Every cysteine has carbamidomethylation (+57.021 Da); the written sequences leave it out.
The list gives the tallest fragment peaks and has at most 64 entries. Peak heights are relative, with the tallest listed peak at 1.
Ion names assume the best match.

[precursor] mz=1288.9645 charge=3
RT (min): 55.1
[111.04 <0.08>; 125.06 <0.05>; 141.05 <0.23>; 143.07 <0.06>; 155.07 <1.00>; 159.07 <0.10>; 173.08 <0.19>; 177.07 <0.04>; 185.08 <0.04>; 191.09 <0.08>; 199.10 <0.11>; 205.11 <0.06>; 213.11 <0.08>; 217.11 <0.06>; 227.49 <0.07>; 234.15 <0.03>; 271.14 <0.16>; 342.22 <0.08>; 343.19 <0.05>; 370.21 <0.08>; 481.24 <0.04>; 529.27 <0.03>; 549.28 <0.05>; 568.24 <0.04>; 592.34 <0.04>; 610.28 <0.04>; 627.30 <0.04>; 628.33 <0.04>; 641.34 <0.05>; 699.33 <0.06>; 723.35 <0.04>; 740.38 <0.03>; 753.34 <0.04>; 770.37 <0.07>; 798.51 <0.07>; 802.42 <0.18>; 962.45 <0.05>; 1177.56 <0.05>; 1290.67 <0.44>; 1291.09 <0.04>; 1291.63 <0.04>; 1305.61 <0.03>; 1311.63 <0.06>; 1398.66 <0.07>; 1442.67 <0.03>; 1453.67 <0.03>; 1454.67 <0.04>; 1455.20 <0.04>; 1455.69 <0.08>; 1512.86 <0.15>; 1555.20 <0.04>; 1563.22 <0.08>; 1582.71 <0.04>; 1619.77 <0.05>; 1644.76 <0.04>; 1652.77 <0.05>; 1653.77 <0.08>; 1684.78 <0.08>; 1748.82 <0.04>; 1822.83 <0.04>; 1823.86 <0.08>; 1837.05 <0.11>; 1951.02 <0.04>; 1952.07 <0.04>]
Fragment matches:
- y_2 +SK, 234.15
- y_5 +TDV, 549.28
- y_8 +PGV, 802.42
- y_9 +C, 962.45
- y_12 +ETL, 1305.61
- y_13 +H, 1442.67
- y_15 +AM, 1644.76
- y_25^2, 1398.66
- y_26^2 +L, 1455.20
- y_28^2 +SE, 1563.22
- y_29^2 +L, 1619.77
- b_3 +VGN, 271.14
- b_4 +V, 370.21
- b_6 +QE, 627.30
- b_7 +L, 740.38
- y_10-H2O^2, 529.27
- b_5-NH3, 481.24
- b_6-NH3, 610.28
- b_7-NH3, 723.35
- b_18-H2O, 1951.02
- y_26^2+i, 1455.69
Call: VGNVQELSELSEQVLETLHDAMHETLCPGVTDVSK, high, 90%
Theoretical neutral mass: 3863.8557 Da
Explained intensity: 22%
Backbone bonds with an ion: 13 of 34
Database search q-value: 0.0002
Organism: Bos taurus
Observed mass: 3863.872 Da
Stretches of unproven order: V1-N3, Q5-E6, S8-E9, S11-D20, A21-M22, E24-L26, P28-V30, T31-V33, S34-K35

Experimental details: The sample was obtained from Bos taurus. Sample conditions: strain: Holstein; material: rumen epithelium. Protease used: trypsin. Spectra from Q Exactive HF, fragmentation method HCD.